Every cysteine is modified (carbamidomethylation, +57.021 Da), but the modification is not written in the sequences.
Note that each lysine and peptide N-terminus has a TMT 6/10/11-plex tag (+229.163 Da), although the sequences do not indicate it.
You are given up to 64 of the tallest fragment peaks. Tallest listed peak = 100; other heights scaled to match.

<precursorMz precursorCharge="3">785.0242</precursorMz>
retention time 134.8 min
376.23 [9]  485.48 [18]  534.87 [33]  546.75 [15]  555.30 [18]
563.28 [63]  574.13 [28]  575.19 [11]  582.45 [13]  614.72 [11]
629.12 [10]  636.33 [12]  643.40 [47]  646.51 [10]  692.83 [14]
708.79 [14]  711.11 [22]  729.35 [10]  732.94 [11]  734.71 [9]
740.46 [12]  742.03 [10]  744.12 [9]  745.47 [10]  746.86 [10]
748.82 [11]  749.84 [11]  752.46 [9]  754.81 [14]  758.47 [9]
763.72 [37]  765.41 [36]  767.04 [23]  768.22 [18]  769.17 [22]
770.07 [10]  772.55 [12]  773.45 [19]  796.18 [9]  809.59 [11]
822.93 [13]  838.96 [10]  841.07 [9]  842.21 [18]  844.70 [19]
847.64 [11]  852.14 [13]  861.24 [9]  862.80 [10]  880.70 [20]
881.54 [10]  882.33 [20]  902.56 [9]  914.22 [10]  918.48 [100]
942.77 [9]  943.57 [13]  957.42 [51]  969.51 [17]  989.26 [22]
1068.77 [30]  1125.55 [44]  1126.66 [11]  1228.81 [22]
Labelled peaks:
- y10, 1125.55
- y10 2+, 563.28
- y11 2+, 643.40
- y12 2+, 692.83
- b3, 636.33
- b5, 969.51
- b6, 1068.77
- b6 2+, 534.87
- b7, 1228.81
- b4-H2O, 765.41
- y10 13C, 1126.66
Sequences that fit:
#1 YGWFWVCPGGGDICMYR 90%
Modified residues: only the fixed ones; Elemental formula: C106[13C]4H150N25[15N]O26S3; Precursor error: +1.1 ppm; Cleavages seen: 4 of 16

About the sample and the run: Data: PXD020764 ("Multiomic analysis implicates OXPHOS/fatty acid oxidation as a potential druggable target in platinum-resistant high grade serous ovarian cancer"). The specimen is from Homo sapiens. The sample: material: cells; health: high grade serous ovarian cancer; extract: acetyl-lysine peptide enrichment (acetylome); multiplexed conditions: cell line pairs (platinum-sensitive and resistant), carboplatin 8 h, 24 h or vehicle, plus bridge channel. The proteins were cleaved with trypsin. Instrument = Orbitrap Fusion; fragmentation = CID. Fragments were measured at unit resolution, so match them within 0.5 m/z.